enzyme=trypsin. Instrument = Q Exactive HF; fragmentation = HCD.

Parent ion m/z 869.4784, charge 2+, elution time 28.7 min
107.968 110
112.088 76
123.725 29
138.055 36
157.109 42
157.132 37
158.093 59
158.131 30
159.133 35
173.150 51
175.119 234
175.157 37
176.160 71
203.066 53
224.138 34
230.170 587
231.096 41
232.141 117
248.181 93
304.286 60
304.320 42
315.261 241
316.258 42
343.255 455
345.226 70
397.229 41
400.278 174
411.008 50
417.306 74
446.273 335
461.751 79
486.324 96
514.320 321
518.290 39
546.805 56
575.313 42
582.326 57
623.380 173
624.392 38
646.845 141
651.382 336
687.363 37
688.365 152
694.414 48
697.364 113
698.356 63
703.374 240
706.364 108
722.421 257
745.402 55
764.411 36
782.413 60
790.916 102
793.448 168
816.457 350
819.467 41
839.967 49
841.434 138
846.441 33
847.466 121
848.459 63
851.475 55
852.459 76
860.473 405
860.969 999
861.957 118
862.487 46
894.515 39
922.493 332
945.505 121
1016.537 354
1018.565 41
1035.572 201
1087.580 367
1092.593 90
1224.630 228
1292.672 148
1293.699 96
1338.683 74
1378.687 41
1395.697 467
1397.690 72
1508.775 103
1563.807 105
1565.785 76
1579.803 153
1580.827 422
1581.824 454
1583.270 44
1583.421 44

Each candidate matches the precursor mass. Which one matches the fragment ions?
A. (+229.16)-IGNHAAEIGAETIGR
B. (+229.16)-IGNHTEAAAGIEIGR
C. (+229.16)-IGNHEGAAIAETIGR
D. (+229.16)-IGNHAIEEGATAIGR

Answer: A

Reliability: confident, 99%
Interpreted peaks:
| m/z | ion |
|---|---|
| 860.969 | p-NH3++ |
| 230.170 | intact tag |
| 1395.697 | y14 |
| 343.255 | b1 |
| 860.473 | p-H2O++ |
| 1087.580 | y11 |
| 1016.537 | y10 |
| 816.457 | y8 |
| 651.382 | b4 |
| 446.273 | y4 |
| 922.493 | b7 |
| 514.320 | b3 |
| 722.421 | b5 |
| 315.261 | a1 |
| 703.374 | y7 |
| 175.119 | y1 |
| 1224.630 | y12 |
| 1035.572 | b8 |
| 400.278 | b2 |
| 623.380 | a4 |
| 793.448 | b6 |
| 688.365 | b12-H2O++ |
| 1292.672 | b11 |
| 646.845 | b11++ |
| 945.505 | y9 |
| 232.141 | y2 |
| 697.364 | b12++ |
| 1563.807 | b14 |
| 486.324 | a3 |
| 1092.593 | b9 |
| 461.751 | b7++ |
| 112.088 | Imm-R-NH3 |
| 1338.683 | y13 |
| 345.226 | y3 |
| 698.356 | y14++ |
| 782.413 | b14++ |
| 158.093 | y1-NH3 |
| 582.326 | b10++ |
| 546.805 | b9++ |
| 745.402 | b13-NH3++ |
| 575.313 | y5 |
| 157.109 | y1-H2O |
| 1378.687 | y14-NH3 |
| 1018.565 | b8-NH3 |
| 231.096 | ET internal |
| 518.290 | b8++ |